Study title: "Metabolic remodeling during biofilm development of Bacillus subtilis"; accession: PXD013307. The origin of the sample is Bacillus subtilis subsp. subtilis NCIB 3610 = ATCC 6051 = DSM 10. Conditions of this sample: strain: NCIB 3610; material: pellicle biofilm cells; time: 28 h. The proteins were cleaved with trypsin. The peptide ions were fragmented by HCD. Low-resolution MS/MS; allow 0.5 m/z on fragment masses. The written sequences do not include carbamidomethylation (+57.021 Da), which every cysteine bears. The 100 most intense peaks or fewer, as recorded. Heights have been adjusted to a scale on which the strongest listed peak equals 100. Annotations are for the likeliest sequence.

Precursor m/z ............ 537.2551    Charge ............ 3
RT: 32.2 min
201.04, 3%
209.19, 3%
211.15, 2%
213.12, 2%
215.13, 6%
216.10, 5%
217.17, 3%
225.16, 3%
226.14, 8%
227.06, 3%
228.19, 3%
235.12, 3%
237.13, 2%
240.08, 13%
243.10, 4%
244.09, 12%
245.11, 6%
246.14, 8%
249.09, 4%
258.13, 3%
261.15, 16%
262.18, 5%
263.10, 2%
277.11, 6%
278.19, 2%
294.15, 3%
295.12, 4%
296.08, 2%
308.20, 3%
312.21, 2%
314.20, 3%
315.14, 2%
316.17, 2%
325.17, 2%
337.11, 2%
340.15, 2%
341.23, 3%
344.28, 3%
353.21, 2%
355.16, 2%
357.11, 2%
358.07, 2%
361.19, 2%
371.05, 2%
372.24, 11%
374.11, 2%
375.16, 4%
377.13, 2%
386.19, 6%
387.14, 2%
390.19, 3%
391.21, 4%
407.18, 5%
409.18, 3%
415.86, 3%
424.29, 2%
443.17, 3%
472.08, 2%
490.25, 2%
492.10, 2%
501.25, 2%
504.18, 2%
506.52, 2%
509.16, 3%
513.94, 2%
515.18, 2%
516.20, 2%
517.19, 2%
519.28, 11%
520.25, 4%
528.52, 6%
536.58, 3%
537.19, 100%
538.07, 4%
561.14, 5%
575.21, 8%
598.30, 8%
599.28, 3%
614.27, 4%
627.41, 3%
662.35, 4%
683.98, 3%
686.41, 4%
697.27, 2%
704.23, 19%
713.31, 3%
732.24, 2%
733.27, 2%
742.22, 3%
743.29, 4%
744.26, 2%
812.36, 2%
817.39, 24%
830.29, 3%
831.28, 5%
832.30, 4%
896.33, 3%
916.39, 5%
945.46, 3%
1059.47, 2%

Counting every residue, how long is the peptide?
It has 14 residues.

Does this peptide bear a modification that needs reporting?
No reportable modification.

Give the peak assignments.
226.14 b2-H2O, 228.19 y2-H2O, 244.09 b2, 246.14 y2, 340.15 b3-NH3, 357.11 b3, 361.19 y3, 490.25 y4, 627.41 y11++, 662.35 y6, 683.98 y12++, 697.27 b6-NH3, 732.24 b13++, 896.33 y8, 1059.47 y9

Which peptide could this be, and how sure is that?
NELGHYSFTAEDVK - 0.99

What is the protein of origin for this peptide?
Chromosome-anchoring protein RacA (racA, P45870), residues 31 to 44.

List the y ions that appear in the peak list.
y2, y3, y4, y6, y8, y9, y11 and y12.